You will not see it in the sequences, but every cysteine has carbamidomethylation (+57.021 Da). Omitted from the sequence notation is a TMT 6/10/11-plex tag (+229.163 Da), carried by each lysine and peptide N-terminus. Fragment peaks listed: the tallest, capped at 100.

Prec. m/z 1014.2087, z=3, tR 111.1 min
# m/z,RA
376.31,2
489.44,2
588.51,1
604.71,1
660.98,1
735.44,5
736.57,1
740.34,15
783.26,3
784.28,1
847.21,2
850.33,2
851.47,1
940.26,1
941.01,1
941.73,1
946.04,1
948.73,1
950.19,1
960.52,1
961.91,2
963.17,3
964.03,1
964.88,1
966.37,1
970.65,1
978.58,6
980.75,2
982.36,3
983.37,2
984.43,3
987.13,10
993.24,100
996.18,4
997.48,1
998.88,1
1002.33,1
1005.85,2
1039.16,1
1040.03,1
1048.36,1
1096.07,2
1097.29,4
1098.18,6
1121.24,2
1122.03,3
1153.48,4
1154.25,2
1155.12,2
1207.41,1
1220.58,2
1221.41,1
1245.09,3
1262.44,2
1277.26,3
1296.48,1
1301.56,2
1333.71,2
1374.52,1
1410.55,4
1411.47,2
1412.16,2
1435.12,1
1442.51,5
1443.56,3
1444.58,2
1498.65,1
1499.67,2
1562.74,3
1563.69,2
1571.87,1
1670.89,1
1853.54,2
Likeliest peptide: SHM[+15.9949]MDVQGSTQDSAIKDFVLK
Assignment confidence: 80%
Other candidates: SHMM[+15.9949]DVQGSTQDSAIKDFVLK (confidence 20%)
Neutral mass: 3039.604 Da
Peaks accounted for, taking the likeliest candidate:
* 740.34 = y9++
* 735.44 = y4+
* 1153.48 = b17++
* 984.43 = y14++
* 1562.74 = b12+
* 847.21 = b5+
* 1220.58 = y18++
* 1563.69 = b12+ M+1
* 736.57 = y4+ M+1

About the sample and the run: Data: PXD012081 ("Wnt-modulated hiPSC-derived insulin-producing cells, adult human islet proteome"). The sample was sourced from Homo sapiens. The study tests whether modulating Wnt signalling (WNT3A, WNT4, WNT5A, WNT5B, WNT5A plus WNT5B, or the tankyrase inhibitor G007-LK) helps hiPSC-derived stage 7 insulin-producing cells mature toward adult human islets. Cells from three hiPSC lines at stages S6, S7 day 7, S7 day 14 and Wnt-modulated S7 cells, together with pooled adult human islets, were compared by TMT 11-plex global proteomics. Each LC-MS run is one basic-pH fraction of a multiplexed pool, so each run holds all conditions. Recorded for this sample: run type: fraction series; material: hiPSC-derived pancreatic endocrine cells and adult pancreatic islets (mixed in TMT pool); extract: basic pH reversed-phase peptide fraction. Enzymatic digestion was performed using trypsin. Spectra were recorded on Orbitrap Fusion using CID fragmentation. Fragment m/z values are accurate only to about 0.5.